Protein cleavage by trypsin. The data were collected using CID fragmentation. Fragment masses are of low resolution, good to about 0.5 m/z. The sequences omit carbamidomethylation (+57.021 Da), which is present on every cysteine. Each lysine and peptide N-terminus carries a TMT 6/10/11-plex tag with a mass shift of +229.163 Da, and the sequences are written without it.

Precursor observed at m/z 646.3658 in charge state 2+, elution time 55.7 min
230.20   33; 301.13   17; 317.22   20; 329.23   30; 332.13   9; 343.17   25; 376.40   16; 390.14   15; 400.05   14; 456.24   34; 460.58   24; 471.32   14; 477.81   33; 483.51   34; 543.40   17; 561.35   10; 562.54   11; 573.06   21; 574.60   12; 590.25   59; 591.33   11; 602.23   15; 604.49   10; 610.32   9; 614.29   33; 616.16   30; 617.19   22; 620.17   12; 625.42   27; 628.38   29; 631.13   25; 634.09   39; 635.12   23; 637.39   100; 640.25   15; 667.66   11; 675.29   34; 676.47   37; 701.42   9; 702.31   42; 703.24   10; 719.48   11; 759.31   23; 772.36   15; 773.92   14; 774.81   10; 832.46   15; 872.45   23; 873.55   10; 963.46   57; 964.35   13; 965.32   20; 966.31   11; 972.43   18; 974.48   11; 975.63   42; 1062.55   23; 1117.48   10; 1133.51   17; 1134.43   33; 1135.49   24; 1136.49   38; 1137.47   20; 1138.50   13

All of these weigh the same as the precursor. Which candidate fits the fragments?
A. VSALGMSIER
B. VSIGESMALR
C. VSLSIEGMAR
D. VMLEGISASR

(D)
Number of matched b and y ions: 4 for A, 3 for B, 5 for C and 11 for D.

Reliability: 99%
Annotated peaks: 590.25: y6, 832.46: y8, 963.46: y9, 329.23: b1, 702.31: b4, 759.31: b5, 872.45: b6, 1117.48: b9, 301.13: a1, 637.39: prec-H2O²⁺, 591.33: y6+i, 703.24: b4+i, 873.55: b6+i, 964.35: y9+i